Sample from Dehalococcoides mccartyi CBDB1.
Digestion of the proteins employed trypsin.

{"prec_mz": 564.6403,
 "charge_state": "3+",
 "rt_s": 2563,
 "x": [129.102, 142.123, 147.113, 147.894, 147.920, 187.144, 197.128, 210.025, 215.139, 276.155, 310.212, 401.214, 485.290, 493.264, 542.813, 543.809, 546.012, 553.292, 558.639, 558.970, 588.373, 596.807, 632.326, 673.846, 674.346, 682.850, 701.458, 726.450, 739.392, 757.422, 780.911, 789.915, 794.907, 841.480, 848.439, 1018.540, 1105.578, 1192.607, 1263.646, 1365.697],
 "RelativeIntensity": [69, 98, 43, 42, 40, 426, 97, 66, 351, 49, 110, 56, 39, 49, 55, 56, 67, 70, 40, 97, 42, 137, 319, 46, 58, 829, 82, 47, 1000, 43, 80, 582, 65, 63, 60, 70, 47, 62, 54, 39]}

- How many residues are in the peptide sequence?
  Peptide length = 16 residues.

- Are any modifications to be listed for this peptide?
  No modification to report.

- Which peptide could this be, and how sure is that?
  ITITASSGLSKEEVEK (very strong, 99%)

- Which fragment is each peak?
  129.102 = y1-H2O, 147.113 = y1, 187.144 = a2, 197.128 = b2-H2O, 215.139 = b2, 276.155 = y2, 310.212 = b3-H2O, 493.264 = y14^3, 553.292 = y10^2, 558.639 = precursor-H2O^3, 558.970 = precursor-NH3^3, 596.807 = y11^2, 632.326 = y12^2, 673.846 = y13-H2O^2, 674.346 = y13-H2O^2+i, 682.850 = y13^2, 739.392 = y14^2, 780.911 = y15-H2O^2, 789.915 = y15^2, 848.439 = y7, 1018.540 = y9, 1105.578 = y10, 1192.607 = y11, 1263.646 = y12